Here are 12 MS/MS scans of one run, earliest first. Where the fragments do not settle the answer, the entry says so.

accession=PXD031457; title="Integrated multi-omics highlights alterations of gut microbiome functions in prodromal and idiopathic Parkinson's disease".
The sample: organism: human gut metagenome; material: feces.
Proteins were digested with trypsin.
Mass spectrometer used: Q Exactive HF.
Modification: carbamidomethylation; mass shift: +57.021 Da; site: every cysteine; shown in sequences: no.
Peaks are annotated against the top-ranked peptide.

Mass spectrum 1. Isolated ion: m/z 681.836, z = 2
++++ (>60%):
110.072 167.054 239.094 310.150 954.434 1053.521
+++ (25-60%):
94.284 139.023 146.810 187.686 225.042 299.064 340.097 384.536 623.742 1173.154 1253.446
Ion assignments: no assignments
Top candidate: unknown

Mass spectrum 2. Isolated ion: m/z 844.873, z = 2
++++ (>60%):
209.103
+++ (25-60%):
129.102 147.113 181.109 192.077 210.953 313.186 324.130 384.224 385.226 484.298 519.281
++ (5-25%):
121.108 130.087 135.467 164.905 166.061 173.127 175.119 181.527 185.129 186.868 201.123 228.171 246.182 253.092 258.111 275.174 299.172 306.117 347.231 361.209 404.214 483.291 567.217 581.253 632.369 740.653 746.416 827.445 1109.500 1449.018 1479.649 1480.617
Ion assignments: {"147.113": "y1", "246.182": "y2", "347.231": "y3", "519.281": "y5", "632.369": "y6", "746.416": "y7", "1479.649": "y13", "209.103": "b2", "324.130": "b3", "567.217": "b5", "129.102": "y1-H2O", "130.087": "y1-NH3", "228.171": "y2-H2O", "306.117": "b3-H2O", "181.109": "a2"}
Top candidate: AHDENNTCNIGDTVK isolated at M+1 (0.99)
PTMs: only the fixed ones
Calculated mass: 1686.7268 Da
Order not shown by the fragments: A1-H2, E4-N5, N6-C8, G11-D12

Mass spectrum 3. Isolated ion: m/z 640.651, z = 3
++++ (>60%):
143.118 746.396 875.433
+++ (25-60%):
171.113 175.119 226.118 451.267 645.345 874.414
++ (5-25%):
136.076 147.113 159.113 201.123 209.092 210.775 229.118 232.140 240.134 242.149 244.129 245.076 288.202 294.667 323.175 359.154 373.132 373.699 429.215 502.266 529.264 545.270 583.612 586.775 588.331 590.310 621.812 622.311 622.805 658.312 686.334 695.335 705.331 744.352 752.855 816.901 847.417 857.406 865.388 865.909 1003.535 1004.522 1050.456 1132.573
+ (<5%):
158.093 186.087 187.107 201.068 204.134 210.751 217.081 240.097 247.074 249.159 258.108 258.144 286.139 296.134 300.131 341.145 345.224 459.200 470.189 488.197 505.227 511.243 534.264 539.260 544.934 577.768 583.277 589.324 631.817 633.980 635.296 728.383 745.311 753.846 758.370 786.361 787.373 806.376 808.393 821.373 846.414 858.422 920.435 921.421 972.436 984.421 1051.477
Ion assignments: {"175.119": "y1", "288.202": "y2", "451.267": "y3", "588.331": "y4", "294.667": "y4²⁺", "645.345": "y5", "323.175": "y5²⁺", "746.396": "y6", "373.699": "y6²⁺", "875.433": "y7", "1003.535": "y8", "502.266": "y8²⁺", "1132.573": "y9", "695.335": "y11²⁺", "752.855": "y12²⁺", "816.901": "y13²⁺", "544.934": "y13³⁺", "874.414": "y14²⁺", "583.277": "y14³⁺", "171.113": "b2", "286.139": "b3", "529.264": "b5", "658.312": "b6", "786.361": "b7", "586.775": "b10²⁺", "158.093": "y1-NH3", "728.383": "y6-H2O", "858.422": "y7-NH3", "429.215": "y7-H2O²⁺", "621.812": "y10-H2O²⁺", "622.311": "y10-NH3²⁺", "686.334": "y11-H2O²⁺", "744.352": "y12-NH3²⁺", "808.393": "y13-NH3²⁺", "865.909": "y14-NH3²⁺", "511.243": "b5-H2O", "577.768": "b10-H2O²⁺", "143.118": "a2", "258.144": "a3", "758.370": "a7", "633.980": "precursor-H2O³⁺", "201.123": "internal LD-CO", "217.081": "internal DE-CO", "229.118": "internal LD", "240.097": "internal EQ-H2O", "244.129": "internal DK", "245.076": "internal DE", "258.108": "internal EQ", "296.134": "internal TGH", "359.154": "internal DKD", "373.132": "internal DEQ", "459.200": "internal TGHY", "488.197": "internal DKDE", "136.076": "Y immonium", "545.270": "y13³⁺+i", "583.612": "y14³⁺+i"}
Top candidate: GLDKDEQEKETGHYIR isolated at M+2 (0.99)
PTMs: none
Calculated mass: 1916.9228 Da
Order not shown by the fragments: G1-L2

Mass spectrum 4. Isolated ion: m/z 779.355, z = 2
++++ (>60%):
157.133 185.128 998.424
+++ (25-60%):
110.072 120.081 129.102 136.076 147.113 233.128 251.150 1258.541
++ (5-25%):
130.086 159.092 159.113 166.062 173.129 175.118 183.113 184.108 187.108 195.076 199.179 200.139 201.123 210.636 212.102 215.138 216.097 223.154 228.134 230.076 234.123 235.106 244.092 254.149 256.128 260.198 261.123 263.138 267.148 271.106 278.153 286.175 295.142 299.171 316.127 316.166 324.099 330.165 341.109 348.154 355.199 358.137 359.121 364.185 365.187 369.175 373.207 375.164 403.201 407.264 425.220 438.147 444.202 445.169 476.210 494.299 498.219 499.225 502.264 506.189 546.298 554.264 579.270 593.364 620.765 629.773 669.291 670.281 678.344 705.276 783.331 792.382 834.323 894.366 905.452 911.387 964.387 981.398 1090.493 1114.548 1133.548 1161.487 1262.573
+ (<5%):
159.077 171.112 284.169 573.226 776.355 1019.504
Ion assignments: {"147.113": "y1", "278.153": "y2", "425.220": "y3", "554.264": "y4", "669.291": "y5", "783.331": "y6", "911.387": "y7", "998.424": "y8", "1161.487": "y9", "1258.541": "y10", "629.773": "y10²⁺", "185.128": "b2", "299.171": "b3", "129.102": "y1-H2O", "130.086": "y1-NH3", "261.123": "y2-NH3", "894.366": "y7-NH3", "981.398": "y8-NH3", "620.765": "y10-H2O²⁺", "157.133": "a2", "184.108": "internal NP-CO", "200.139": "internal LN-CO", "212.102": "internal NP", "216.097": "internal SQ", "228.134": "internal LN", "230.076": "internal ND", "341.109": "internal NDE-H2O", "348.154": "internal PYS", "358.137": "internal QND", "359.121": "internal NDE", "375.164": "internal NPY", "445.169": "internal SQND", "476.210": "internal PYSQ", "506.189": "internal NDEF", "120.081": "F immonium", "136.076": "Y immonium"}
Top candidate: ALNPYSQNDEFMK isolated at M+1 (0.99)
PTMs: none
Calculated mass: 1555.6977 Da
Order not shown by the fragments: A1-L2

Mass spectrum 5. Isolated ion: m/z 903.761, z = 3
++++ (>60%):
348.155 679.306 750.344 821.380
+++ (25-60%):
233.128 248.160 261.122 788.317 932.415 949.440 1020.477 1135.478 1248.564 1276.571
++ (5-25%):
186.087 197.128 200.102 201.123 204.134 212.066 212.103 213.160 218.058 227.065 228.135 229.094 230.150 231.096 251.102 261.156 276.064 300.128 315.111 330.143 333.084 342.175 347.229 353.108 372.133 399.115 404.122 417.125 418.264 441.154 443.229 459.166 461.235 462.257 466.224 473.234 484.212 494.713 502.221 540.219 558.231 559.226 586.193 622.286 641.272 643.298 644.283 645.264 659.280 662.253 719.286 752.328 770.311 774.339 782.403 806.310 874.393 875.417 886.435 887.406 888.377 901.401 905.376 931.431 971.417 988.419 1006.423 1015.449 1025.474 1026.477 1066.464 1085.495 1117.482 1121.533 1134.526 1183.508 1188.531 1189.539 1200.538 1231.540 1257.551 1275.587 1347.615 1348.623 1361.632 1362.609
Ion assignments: {"248.160": "y2", "347.229": "y3", "462.257": "y4", "622.286": "y5", "679.306": "y6", "750.344": "y7", "821.380": "y8", "949.440": "y9", "1020.477": "y10", "1134.526": "y11", "1248.564": "y12", "1361.632": "y13", "213.160": "b2", "931.431": "b9", "1347.615": "b13", "230.150": "y2-H2O", "932.415": "y9-NH3", "466.224": "y9-H2O²⁺", "1117.482": "y11-NH3", "1231.540": "y12-NH3", "1066.464": "y21-NH3²⁺", "200.102": "internal AAG", "300.128": "internal NNA", "315.111": "internal PGC", "330.143": "internal PYS-H2O", "333.084": "internal GCD", "342.175": "internal INN", "348.155": "internal PYS", "372.133": "internal PGCG", "404.122": "internal AGCD", "459.166": "internal PGCGS", "558.231": "internal PGCGSV", "1348.623": "b13+i"}
Top candidate: LVPYSPGCGSVTEINNAQAAGCDVTK isolated at M+1 (0.99)
PTMs: only the fixed ones
Calculated mass: 2707.2582 Da
Order not shown by the fragments: L1-V2, P3-G9, S10-E13, T25-K26

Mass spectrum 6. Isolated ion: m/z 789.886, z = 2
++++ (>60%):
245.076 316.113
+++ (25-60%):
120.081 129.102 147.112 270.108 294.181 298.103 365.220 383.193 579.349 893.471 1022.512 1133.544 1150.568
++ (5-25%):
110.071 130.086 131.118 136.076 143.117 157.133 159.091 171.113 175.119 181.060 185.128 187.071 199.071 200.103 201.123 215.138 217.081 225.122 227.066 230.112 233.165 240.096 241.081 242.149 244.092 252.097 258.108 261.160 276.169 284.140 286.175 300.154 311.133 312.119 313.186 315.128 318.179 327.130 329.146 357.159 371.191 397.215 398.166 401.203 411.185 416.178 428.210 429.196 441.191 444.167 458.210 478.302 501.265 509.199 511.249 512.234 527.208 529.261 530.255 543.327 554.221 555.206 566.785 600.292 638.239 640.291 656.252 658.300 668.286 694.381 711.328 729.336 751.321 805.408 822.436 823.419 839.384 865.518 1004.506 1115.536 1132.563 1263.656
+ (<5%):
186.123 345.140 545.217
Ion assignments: {"147.112": "y1", "294.181": "y2", "365.220": "y3", "478.302": "y4", "579.349": "y5", "694.381": "y6", "822.436": "y7", "893.471": "y8", "1022.512": "y9", "1150.568": "y10", "1263.656": "y11", "245.076": "b2", "316.113": "b3", "429.196": "b4", "129.102": "y1-H2O", "130.086": "y1-NH3", "276.169": "y2-H2O", "805.408": "y7-NH3", "1004.506": "y9-H2O", "1132.563": "y10-H2O", "1133.544": "y10-NH3", "566.785": "y10-H2O²⁺", "227.066": "b2-H2O", "298.103": "b3-H2O", "411.185": "b4-H2O", "668.286": "b6-H2O", "217.081": "a2", "401.203": "a4", "157.133": "internal AL-CO", "185.128": "internal AL", "187.071": "internal DA", "200.103": "internal AQ", "215.138": "internal TL", "230.112": "internal QE-CO", "240.096": "internal QE-H2O", "242.149": "internal LQ", "244.092": "internal QD", "258.108": "internal QE", "286.175": "internal TLA", "300.154": "internal DAL", "311.133": "internal QEA-H2O", "313.186": "internal ALQ", "315.128": "internal AQD", "327.130": "internal QDT-H2O", "329.146": "internal QEA", "345.140": "internal QDT", "371.191": "internal LQE", "416.178": "internal AQDT", "428.210": "internal DALQ", "120.081": "F immonium"}
Top candidate: EDALQEAQDTLAFK (0.99)
PTMs: none
Calculated mass: 1577.7573 Da
Order not shown by the fragments: E1-D2

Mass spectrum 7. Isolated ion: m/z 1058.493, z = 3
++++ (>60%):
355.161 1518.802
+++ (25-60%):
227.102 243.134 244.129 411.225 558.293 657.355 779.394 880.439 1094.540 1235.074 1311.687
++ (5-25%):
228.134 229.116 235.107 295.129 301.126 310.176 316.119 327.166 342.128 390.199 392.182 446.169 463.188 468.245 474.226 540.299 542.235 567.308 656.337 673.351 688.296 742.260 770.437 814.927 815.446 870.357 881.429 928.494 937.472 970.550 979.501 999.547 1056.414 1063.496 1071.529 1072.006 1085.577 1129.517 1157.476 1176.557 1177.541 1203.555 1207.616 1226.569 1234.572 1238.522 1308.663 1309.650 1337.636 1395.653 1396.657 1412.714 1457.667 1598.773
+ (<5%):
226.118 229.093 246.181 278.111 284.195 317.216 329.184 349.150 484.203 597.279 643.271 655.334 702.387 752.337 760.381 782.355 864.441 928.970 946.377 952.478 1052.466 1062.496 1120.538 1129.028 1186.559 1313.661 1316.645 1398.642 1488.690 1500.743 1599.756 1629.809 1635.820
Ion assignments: {"310.176": "y2", "411.225": "y3", "558.293": "y4", "657.355": "y5", "329.184": "y5²⁺", "770.437": "y6", "970.550": "y8", "1085.577": "y9", "1311.687": "y11", "656.337": "y11²⁺", "1412.714": "y12", "1598.773": "y14", "1071.529": "y20²⁺", "1129.028": "y21²⁺", "1234.572": "y23²⁺", "243.134": "b2", "390.199": "b3", "1062.496": "y20-H2O²⁺", "1177.541": "y22-NH3²⁺", "688.296": "b6-NH3", "1052.466": "precursor-NH3³⁺", "342.128": "internal PED", "349.150": "internal FSN", "463.188": "internal FSNN", "1235.074": "y23²⁺+i"}
Top candidate: LEFSNNPNN(+0.98)GGEGDKGETPEDTVIVFTYK isolated at M+1 (0.85)
PTMs: deamidation on N9
Calculated mass: 3171.4520 Da
Order not shown by the fragments: L1-E2, S4-N6, P7-N8, G10-K15, G16-E17, P19-E20, T22-V23, Y28-K29

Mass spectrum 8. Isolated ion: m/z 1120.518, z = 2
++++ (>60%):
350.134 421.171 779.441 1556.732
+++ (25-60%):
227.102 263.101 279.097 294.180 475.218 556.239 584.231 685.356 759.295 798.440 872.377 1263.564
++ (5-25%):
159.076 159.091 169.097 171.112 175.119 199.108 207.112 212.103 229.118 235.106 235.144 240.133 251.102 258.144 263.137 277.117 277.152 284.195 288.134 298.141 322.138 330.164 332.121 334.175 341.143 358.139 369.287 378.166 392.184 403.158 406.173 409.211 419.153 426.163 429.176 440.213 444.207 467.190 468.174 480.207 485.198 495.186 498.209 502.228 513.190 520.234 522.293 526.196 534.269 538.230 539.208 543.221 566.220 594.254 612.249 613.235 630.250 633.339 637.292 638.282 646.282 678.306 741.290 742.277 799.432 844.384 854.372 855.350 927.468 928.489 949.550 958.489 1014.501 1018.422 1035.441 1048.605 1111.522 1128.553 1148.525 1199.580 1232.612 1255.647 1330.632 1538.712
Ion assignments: {"294.180": "y2", "409.211": "y3", "522.293": "y4", "685.356": "y5", "798.440": "y6", "927.468": "y7", "1014.501": "y8", "1128.553": "y9", "1199.580": "y10", "1330.632": "y11", "1556.732": "y13", "159.076": "b2", "421.171": "b4", "584.231": "b5", "277.152": "y2-NH3", "392.184": "y3-NH3", "1538.712": "y13-H2O", "288.134": "b3-H2O", "403.158": "b4-H2O", "566.220": "b5-H2O", "556.239": "a5", "1111.522": "precursor-NH3²⁺", "330.164": "internal SEL", "332.121": "internal SFD-H2O", "350.134": "internal SFD", "358.139": "internal PEM", "378.166": "internal DYV", "426.163": "internal FDY", "429.176": "internal PEMA", "444.207": "internal NSEL", "475.218": "internal DYVP", "543.221": "internal PEMAN", "630.250": "internal PEMANS"}
Top candidate: ASFDYVPEMANSELYLDFK isolated at M+1 (0.99)
PTMs: none
Calculated mass: 2238.0191 Da
Order not shown by the fragments: A1-S2, F3-D4, P7-E8, F18-K19

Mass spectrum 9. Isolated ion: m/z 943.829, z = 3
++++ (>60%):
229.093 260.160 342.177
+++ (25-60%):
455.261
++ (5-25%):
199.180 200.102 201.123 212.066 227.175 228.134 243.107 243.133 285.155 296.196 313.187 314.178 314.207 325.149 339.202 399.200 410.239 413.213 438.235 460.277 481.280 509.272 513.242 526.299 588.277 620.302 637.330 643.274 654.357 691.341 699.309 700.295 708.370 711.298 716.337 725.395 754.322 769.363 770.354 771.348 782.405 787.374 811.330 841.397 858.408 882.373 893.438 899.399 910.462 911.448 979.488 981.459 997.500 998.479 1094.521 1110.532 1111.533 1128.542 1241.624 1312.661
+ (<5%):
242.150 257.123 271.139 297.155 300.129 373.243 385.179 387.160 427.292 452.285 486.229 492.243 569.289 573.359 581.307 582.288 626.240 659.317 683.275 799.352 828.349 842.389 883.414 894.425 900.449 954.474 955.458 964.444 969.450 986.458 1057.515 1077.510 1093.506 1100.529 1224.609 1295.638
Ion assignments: {"260.160": "y2", "373.243": "y3", "460.277": "y4", "573.359": "y5", "229.093": "b2", "342.177": "b3", "455.261": "b4", "526.299": "b5", "654.357": "b6", "725.395": "b7", "782.405": "b8", "910.462": "b9", "997.500": "b10", "242.150": "y2-H2O", "243.133": "y2-NH3", "212.066": "b2-NH3", "325.149": "b3-NH3", "438.235": "b4-NH3", "509.272": "b5-NH3", "637.330": "b6-NH3", "708.370": "b7-NH3", "893.438": "b9-NH3", "979.488": "b10-H2O", "314.178": "a3", "199.180": "internal IL-CO", "200.102": "internal AQ", "201.123": "internal LS", "227.175": "internal IL", "228.134": "internal NI", "243.107": "internal NQ", "257.123": "internal QAG", "271.139": "internal AQA", "285.155": "internal QGV", "296.196": "internal LSL-H2O", "300.129": "internal NQG", "313.187": "internal LAQ", "314.207": "internal LSL", "385.179": "internal QAGQ", "387.160": "internal SNQG", "399.200": "internal NQGV", "427.292": "internal LSLL"}
Top candidate: NNILAQAGQSM(+15.99)LAQANQSNQGVLSLLQ isolated at M+2 (0.45) or NNILAQAGQSM(+15.99)LAQAN(+0.98)QSNQGVLSLLQ isolated at M+1 (0.20) or NNILAQAGQSM(+15.99)LAQANQSN(+0.98)QGVLSLLQ isolated at M+1 (0.10)
A deamidated peptide is hard to tell from a heavier isotope of the unmodified one.

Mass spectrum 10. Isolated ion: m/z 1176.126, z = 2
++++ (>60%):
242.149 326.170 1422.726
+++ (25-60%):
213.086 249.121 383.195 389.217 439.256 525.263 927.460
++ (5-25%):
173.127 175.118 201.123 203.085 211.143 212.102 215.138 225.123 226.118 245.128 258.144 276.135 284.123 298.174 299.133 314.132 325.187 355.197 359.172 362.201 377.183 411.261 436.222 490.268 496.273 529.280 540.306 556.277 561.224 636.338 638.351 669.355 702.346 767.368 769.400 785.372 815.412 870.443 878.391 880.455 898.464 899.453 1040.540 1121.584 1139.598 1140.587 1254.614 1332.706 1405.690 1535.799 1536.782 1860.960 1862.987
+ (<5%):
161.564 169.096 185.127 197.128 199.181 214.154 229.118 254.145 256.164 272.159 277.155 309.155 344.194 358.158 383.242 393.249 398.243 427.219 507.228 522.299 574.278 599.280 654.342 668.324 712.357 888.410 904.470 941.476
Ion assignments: {"362.201": "y3", "525.263": "y4", "638.351": "y5", "769.400": "y6", "870.443": "y7", "927.460": "y8", "1040.540": "y9", "1139.598": "y10", "1422.726": "y13", "1535.799": "y14", "1860.960": "y17", "242.149": "b2", "389.217": "b3", "490.268": "b4", "702.346": "b6", "258.144": "y2-NH3", "344.194": "y3-H2O", "1121.584": "y10-H2O", "654.342": "y12-H2O²⁺", "1405.690": "y13-NH3", "225.123": "b2-NH3", "214.154": "a2", "169.096": "internal PA", "201.123": "internal DL-CO", "211.143": "internal LP", "213.086": "internal PD", "229.118": "internal DL", "249.121": "internal FT", "272.159": "internal IGT", "276.135": "internal QF", "277.155": "internal IY", "284.123": "internal PAD", "314.132": "internal TPD", "326.170": "internal PDL", "359.172": "internal QFT-H2O", "377.183": "internal QFT", "383.195": "internal PADV", "427.219": "internal TPDL", "439.256": "internal PDLL", "496.273": "internal PADVI"}
Top candidate: IQFTPDLLPADVIGTMIYSQK isolated at M+1 (0.99)
PTMs: none
Calculated mass: 2349.2290 Da
Order not shown by the fragments: I1-Q2, P5-D6, P9-D11, S19-K21

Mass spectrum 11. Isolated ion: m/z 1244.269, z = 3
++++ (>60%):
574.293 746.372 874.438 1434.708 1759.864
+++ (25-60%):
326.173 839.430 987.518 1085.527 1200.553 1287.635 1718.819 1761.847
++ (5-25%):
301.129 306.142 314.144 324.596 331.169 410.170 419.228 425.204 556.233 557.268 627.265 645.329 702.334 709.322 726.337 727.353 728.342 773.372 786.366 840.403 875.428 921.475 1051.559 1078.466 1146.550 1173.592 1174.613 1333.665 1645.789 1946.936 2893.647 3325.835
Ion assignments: {"574.293": "y5", "645.329": "y6", "746.372": "y7", "874.438": "y8", "987.518": "y9", "1173.592": "y10", "1287.635": "y11", "1434.708": "y12", "1759.864": "y15", "840.403": "b8", "557.268": "y5-NH3", "1645.789": "y14-NH3", "921.475": "b9-H2O", "301.129": "internal NW"}
Top candidate: VLPDN(+0.98)TQAVIDESSWQWPEVFNWLQTAGNVER isolated at M+1 (0.35) or VLPDNTQAVIDESSWQWPEVFNWLQTAGNVER isolated at M+2 (0.25) or VLPDNTQAVIDESSWQ(+0.98)WPEVFNWLQTAGNVER isolated at M+1 (0.15) or VLPDNTQ(+0.98)AVIDESSWQWPEVFNWLQTAGNVER isolated at M+1 (0.10)
A deamidated peptide is hard to tell from a heavier isotope of the unmodified one.

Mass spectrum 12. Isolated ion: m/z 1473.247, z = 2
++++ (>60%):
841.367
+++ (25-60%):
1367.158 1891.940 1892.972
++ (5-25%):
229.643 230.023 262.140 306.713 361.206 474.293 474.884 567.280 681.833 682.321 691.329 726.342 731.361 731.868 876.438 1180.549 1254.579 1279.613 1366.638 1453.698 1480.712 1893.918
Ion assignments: {"262.140": "y2", "361.206": "y3", "474.293": "y4", "876.438": "y7", "1453.698": "y12", "1891.940": "y16", "1366.638": "y25²⁺"}
Top candidate: IVPPSASATNDPLEVTVETFSEWIVDK isolated at M+1 (0.60)